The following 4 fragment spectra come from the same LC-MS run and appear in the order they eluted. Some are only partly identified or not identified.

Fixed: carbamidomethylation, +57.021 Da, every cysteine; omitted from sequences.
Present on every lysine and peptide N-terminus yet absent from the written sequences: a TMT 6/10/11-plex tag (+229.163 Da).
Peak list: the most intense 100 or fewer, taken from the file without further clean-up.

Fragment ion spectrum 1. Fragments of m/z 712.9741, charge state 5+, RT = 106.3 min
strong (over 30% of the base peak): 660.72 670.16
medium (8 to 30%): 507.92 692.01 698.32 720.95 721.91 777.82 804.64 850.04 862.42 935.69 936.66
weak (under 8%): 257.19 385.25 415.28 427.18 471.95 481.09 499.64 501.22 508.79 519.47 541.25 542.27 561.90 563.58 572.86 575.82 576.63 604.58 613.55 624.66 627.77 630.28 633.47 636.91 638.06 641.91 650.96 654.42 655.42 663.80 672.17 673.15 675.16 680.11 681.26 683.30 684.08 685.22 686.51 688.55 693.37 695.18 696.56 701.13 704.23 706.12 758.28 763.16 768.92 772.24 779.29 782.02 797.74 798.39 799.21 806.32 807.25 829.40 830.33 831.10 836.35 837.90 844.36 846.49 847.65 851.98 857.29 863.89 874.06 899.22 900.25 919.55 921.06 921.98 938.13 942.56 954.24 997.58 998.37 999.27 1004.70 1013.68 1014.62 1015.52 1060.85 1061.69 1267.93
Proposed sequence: LSAEQALAHPYLAQFHIPAEEPSCERPIR picked at isotope +1 [confident, 98%]
Calculated mass: 3558.8245 Da
Explained intensity: 43%
Observed mass: 3559.834 Da (M+1 peak)
Peaks accounted for:
y3	385.25
y8^2	507.92
y4	541.25
b4	630.28
y10^2	636.91
b16^3 or y5	670.16
y12^2	720.95
y13^2	777.82
y21^3	850.04
b14^2	862.42
b15^2	935.69
b8	1013.68

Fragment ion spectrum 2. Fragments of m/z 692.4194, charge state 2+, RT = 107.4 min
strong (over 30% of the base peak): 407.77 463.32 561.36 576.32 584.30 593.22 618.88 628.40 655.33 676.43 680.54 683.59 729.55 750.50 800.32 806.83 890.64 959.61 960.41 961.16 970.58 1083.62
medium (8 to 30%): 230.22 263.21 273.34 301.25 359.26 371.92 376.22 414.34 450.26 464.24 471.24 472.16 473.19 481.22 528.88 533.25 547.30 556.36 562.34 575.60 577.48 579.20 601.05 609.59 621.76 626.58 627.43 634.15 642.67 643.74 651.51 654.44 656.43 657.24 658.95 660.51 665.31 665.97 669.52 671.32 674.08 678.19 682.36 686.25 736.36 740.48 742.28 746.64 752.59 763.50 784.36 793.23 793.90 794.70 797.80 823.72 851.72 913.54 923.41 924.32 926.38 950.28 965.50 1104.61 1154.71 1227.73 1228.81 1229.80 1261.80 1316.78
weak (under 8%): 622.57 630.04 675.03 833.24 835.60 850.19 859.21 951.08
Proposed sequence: ALGLAPVNRPF [confident, 99%]
Calculated mass: 1382.8237 Da
Explained intensity: 24%
Observed mass: 1382.824 Da
Specificity: one end was not made by the enzyme
Peaks accounted for:
y2	263.21
b1	301.25
b2	414.34
b3	471.24
y4	533.25
a4	556.36
b9^2	561.36
b4	584.30
b5	655.33
b5 iso1	656.43
parent-H2O^2	683.59
y7	800.32
y8	913.54
b8	965.50
y9	970.58
y10	1083.62
b9-NH3	1104.61

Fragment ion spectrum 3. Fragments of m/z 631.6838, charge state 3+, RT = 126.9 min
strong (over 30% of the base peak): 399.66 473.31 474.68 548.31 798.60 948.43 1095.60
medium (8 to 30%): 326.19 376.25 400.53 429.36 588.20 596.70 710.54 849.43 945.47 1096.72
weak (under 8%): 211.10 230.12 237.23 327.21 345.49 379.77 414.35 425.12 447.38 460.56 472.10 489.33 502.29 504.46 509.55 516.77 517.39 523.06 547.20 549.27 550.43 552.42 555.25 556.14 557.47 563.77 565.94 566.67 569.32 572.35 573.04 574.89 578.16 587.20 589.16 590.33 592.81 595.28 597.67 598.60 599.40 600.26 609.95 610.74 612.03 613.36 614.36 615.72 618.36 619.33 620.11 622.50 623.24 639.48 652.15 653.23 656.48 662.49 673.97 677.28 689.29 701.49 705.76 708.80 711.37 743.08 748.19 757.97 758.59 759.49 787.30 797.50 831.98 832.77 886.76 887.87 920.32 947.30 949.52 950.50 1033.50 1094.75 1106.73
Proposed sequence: TPFGGCVFPIN[Deamidated]PK [confident, 98%]
Calculated mass: 1892.0272 Da
Explained intensity: 66%
Observed mass: 1892.030 Da
Peaks accounted for:
y1	376.25
y5^2	399.66
y2	473.31
b7^2	474.68
b8^2	548.31
y3	588.20
y3 iso1	589.16
b9^2	596.70
b5	689.29
y4	701.49
y5	798.60
b6	849.43
y6	945.47
b7	948.43
b7 iso1	949.52
b8	1095.60
b8 iso1	1096.72

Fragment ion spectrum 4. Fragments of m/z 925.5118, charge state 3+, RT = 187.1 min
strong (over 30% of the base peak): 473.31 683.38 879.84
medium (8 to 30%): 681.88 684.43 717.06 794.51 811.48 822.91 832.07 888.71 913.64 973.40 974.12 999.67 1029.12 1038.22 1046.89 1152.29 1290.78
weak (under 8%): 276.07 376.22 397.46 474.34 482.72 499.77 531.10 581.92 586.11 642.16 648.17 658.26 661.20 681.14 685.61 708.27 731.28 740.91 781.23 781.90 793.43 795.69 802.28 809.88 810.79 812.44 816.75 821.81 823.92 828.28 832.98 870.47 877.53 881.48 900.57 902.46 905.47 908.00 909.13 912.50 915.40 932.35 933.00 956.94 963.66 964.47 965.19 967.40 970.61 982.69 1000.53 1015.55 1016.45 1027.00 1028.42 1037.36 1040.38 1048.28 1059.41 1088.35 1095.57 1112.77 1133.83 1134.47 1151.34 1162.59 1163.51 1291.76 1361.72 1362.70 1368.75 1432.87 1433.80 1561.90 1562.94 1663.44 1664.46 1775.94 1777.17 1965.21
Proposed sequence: VDTIDELFQ[Deamidated]AAQTLSTQPLPK [leaning, 75%]; else VDTIDELFQAAQ[Deamidated]TLSTQPLPK [doubtful, 20%]
The site of the modification is ambiguous.
Observed mass: 2773.514 Da
Peaks accounted for under the best match:
y1	376.22
y2	473.31
y2 iso1	474.34
b4	658.26
b10^2	681.88
y4	683.38
y4 iso1	684.43
b11^2	717.06
y5-H2O	793.43
y5-NH3	794.51
y5-NH3 iso1	795.69
y5	811.48
y5 iso1	812.44
b13-H2O^2	822.91
b13^2	832.07
b14^2	888.71
b6	902.46
y6	912.50
b16-H2O^2	973.40
y7	999.67
y7 iso1	1000.53
b7	1015.55
b7 iso1	1016.45
b17^2	1046.89
b8	1162.59
b8 iso1	1163.51
b10	1362.70
b12	1561.90
b14	1775.94

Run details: Source species: Paratrimastix pyriformis. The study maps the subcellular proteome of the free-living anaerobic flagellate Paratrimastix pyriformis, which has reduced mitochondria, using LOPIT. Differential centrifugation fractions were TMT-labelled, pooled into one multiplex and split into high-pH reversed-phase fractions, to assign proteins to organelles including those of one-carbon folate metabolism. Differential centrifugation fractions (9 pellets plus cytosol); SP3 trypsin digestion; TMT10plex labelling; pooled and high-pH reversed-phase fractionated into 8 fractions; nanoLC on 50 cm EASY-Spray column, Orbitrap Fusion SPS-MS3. Recorded for this sample: material: cells; tmt channels: differential centrifugation subcellular fractions (LOPIT). Enzyme used for proteolysis: trypsin. For these measurements the instrument was Orbitrap Fusion and fragmentation was done by CID. MS2 resolution: low (0.5 m/z tolerance).